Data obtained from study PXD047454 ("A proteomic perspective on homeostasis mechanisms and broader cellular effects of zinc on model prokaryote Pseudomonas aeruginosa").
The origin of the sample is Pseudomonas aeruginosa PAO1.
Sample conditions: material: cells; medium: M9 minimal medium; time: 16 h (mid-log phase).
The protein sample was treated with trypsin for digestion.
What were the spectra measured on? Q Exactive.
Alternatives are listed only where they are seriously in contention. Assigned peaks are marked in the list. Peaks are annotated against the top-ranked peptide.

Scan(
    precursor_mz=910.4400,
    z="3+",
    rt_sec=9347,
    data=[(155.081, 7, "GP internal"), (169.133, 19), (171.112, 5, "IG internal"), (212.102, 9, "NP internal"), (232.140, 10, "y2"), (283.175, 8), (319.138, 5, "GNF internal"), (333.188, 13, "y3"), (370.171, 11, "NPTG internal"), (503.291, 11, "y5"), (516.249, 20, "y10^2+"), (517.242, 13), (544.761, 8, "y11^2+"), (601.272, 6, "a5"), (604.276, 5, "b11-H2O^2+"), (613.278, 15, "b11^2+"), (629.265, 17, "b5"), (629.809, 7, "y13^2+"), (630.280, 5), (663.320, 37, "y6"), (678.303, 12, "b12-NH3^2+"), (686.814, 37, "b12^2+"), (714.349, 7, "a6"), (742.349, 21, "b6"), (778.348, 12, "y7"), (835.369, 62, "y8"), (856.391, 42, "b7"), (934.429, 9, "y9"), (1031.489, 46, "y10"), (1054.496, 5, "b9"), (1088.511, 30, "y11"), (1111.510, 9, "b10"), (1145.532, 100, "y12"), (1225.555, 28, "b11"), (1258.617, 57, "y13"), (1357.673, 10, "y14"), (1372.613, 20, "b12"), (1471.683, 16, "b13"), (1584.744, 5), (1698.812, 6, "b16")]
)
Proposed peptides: {"DTQFHINPTGNFVIGGPVGDC[+57.0215]GLTGR": "secure, 99%"}
Modifications: carbamidomethylation on C21 | Calculated monoisotopic mass: 2728.3027 Da | Error: -1.7 ppm | Bonds covered: 18 of 25 | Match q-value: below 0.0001 | Protein: S-adenosylmethionine synthase (metK, Q9I5Z0) | Position in protein: 221-246 | Protein's organism: Pseudomonas aeruginosa